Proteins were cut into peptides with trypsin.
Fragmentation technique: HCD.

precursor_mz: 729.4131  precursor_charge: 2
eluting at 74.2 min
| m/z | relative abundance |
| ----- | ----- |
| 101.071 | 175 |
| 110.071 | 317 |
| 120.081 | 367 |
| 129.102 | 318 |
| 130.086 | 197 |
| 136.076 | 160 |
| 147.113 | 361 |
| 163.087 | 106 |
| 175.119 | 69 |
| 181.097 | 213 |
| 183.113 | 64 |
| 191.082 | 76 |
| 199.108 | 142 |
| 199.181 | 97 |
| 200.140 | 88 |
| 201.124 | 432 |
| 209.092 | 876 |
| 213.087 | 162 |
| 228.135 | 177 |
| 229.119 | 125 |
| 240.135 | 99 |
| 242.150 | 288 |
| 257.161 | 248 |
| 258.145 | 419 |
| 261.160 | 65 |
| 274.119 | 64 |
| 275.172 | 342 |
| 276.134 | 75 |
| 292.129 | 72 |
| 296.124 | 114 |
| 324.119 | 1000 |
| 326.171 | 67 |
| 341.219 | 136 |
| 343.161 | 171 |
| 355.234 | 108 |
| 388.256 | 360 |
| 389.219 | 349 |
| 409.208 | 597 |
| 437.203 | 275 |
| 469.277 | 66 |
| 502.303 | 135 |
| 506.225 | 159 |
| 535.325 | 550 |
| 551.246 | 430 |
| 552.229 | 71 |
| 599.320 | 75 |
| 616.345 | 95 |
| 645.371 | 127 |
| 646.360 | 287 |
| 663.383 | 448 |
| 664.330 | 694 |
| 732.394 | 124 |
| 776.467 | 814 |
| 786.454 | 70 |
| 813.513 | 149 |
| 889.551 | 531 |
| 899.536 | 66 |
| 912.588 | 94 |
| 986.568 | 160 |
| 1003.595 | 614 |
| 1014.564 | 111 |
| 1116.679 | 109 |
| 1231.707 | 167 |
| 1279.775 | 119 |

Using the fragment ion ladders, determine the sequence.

The neutral mass is 1456.812 Da for the 2+ precursor at m/z 729.4131.

The y-ion series, read from the C-terminus, with a start of 19.018 (water plus a proton):
y1 147.113: +128.095 = K
y2 275.172: +128.059 = Q
y3 388.256: +113.084 = L/I
y4 535.325: +147.069 = F
y5 663.383: +128.058 = Q
y6 776.467: +113.084 = L/I
y7 889.551: +113.084 = L/I
y8 1003.595: +114.044 = N
y9 1116.679: +113.084 = L/I
y10 1231.707: +115.028 = D
Whole peptide (MH+) minus the last y ion: 226.11 = possibly E + P

Result: (226.11 Da)DLNLLQFLQK, incomplete where a mass is shown. Read L as L or I.

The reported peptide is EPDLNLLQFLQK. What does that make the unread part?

- EP: calculated 226.095, observed 226.11
Calculated mass 1456.793 Da; observed 1456.812 Da.

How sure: fairly confident, 90%
Fragment annotation: 101.071 [Q immonium]; 120.081 [F immonium]; 129.102 [y1-H2O]; 130.086 [y1-NH3]; 147.113 [y1]; 199.108 [a2]; 200.140 [LN-CO internal]; 201.124 [DL-CO internal]; 209.092 [b2-H2O]; 213.087 [PD internal]; 228.135 [LN internal]; 229.119 [DL internal]; 242.150 [LQ internal]; 257.161 [y2-H2O]; 258.145 [y2-NH3]; 261.160 [FL internal]; 275.172 [y2]; 276.134 [QF internal]; 324.119 [b3-H2O]; 326.171 [PDL internal]; 341.219 [LNL internal]; 343.161 [DLN internal]; 355.234 [LLQ internal]; 388.256 [y3]; 389.219 [LQF internal]; 437.203 [b4-H2O]; 469.277 [NLLQ internal]; 502.303 [y8^2]; 535.325 [y4]; 551.246 [b5-H2O]; 552.229 [b5-NH3]; 646.360 [y5-NH3]; 663.383 [y5]; 664.330 [b6-H2O]; 776.467 [y6]; 889.551 [y7]; 986.568 [y8-NH3]; 1003.595 [y8]; 1116.679 [y9]; 1231.707 [y10]